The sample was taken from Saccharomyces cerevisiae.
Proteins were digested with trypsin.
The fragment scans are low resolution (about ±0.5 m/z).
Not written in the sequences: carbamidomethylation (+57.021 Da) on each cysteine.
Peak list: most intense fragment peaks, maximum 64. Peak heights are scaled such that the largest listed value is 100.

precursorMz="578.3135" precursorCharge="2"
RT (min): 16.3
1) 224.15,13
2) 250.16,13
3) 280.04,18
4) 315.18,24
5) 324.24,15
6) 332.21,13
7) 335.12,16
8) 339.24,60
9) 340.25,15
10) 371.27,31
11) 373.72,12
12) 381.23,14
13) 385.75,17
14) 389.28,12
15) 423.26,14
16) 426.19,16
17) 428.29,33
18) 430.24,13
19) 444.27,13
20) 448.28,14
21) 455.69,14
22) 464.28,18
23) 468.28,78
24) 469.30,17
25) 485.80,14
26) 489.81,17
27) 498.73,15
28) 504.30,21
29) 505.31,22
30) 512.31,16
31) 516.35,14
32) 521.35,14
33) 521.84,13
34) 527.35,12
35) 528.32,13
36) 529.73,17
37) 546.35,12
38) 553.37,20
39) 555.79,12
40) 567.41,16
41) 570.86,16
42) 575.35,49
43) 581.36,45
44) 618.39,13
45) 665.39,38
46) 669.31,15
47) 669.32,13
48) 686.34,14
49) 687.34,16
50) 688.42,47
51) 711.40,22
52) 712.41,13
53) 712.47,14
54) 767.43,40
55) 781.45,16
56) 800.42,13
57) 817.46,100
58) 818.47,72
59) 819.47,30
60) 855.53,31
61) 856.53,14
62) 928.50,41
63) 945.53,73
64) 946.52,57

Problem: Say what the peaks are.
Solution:
339.24,b3
371.27,y3-H2O
389.28,y3
468.28,b4
469.30,b4 13C
504.30,y4
575.35,y5
581.36,b5
688.42,y6
767.43,b7
800.42,y7-NH3
817.46,y7
945.53,y8

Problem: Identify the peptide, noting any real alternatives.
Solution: PLQEIADELK 99%

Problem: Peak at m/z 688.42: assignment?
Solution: The ion y6 accounts for m/z 688.42: the last 6 residues (IADELK), charge 1+.

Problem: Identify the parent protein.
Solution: Mannose-6-phosphate isomerase (PMI40, P29952), residues 152 to 161.

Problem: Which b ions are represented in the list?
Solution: b3, b4, b5 and b7.